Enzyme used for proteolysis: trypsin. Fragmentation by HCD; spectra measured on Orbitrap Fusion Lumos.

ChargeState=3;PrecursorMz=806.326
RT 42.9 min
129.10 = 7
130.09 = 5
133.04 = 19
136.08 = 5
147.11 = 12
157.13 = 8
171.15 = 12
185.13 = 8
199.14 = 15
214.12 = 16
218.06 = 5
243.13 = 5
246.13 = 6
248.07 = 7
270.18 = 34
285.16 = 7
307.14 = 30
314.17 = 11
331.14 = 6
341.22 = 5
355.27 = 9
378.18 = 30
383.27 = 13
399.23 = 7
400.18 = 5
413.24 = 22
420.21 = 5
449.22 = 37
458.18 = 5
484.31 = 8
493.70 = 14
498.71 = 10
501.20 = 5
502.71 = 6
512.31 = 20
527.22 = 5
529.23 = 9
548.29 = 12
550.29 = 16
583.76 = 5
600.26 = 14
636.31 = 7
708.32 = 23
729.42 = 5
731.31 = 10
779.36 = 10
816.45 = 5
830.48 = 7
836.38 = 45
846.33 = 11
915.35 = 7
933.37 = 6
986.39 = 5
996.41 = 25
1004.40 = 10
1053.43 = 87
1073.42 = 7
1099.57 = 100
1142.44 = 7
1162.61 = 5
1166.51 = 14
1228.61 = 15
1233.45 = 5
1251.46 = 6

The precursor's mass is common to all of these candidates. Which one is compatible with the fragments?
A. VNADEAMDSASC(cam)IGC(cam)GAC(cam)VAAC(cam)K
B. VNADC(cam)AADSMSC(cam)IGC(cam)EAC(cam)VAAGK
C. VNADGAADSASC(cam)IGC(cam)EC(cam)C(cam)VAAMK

Candidate A. Totals of matched b and y ions: 24 for A, 4 for B and 4 for C.

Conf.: 0.99
Assigned peaks:
1053.43  y10
836.38  y8
449.22  y4
307.14  y2
378.18  y3
996.41  y9
708.32  y6
133.04  C(cam) immonium
214.12  b2
1166.51  y11
600.26  b6
548.29  y5
147.11  y1
846.33  b8
779.36  y7
731.31  b7
1004.40  b10
498.71  y9^2
529.23  b5
915.35  b9-18
129.10  y1-18
248.07  internal SC(cam)
1073.42  b11-18
285.16  b3
1251.46  b12
331.14  internal C(cam)IG
933.37  b9
218.06  internal GC(cam)
400.18  b4
986.39  b10-18
527.22  y10^2
130.09  y1-17
583.76  y11^2
1233.45  b12-18